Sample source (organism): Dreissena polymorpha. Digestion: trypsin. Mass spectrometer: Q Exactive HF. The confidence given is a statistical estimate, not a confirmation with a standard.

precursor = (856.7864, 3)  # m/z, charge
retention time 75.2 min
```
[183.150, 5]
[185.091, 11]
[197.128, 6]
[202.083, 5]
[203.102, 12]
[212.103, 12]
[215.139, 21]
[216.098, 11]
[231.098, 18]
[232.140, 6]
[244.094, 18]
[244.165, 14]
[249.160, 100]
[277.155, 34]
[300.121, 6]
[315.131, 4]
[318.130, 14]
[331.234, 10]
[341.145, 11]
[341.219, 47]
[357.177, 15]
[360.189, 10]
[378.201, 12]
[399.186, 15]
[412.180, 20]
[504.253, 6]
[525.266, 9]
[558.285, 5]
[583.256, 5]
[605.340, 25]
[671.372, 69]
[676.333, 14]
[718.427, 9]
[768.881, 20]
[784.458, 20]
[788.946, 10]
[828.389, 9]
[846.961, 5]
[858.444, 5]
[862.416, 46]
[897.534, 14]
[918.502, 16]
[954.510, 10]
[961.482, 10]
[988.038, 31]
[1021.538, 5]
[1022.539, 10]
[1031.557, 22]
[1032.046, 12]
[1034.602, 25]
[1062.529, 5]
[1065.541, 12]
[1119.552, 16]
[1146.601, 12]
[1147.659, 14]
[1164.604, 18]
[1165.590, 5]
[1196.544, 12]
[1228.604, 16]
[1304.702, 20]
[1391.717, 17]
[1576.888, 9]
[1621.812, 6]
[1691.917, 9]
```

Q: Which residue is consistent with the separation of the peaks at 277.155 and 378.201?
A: Spacing 101.046 -> threonine (T), residue mass 101.048.

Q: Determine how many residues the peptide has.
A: 22 residues in total.

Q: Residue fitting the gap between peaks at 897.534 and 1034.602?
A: It works out to 137.068, which fits histidine (H) (residue mass 137.059).

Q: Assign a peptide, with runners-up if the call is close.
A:
#1 YLTESPSVDWDKLHLLPNEAIK	very high, 99%

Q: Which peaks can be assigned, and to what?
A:
249.160,a2
671.372,y6
277.155,b2
988.038,y17^2
1034.602,y9
1031.557,y18^2
215.139,internal LT
784.458,y7
231.098,internal TE
244.094,internal NE
1119.552,b19^2
399.186,internal PSVD
318.130,internal TES
897.534,y8
1146.601,y20^2
212.103,internal PN
378.201,b3
203.102,internal TE-CO
216.098,internal NE-CO
185.091,internal SP
341.145,internal PNE
1022.539,y18-H2O^2
331.234,y3
788.946,y13^2
360.189,b3-H2O
1691.917,y14
525.266,internal PNEAI
1576.888,y13
300.121,internal TES-H2O
197.128,internal LT-H2O
315.131,internal NEA

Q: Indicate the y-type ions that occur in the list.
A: y3, y6, y7, y8, y9, y13, y14, y17, y18 and y20.

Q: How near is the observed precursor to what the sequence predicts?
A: The error is +4.0 ppm, given a calculated m/z of 856.7830.

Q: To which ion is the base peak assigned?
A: m/z 249.160 corresponds to a2, i.e. the first 2 residues (YL), charge 1+, minus CO.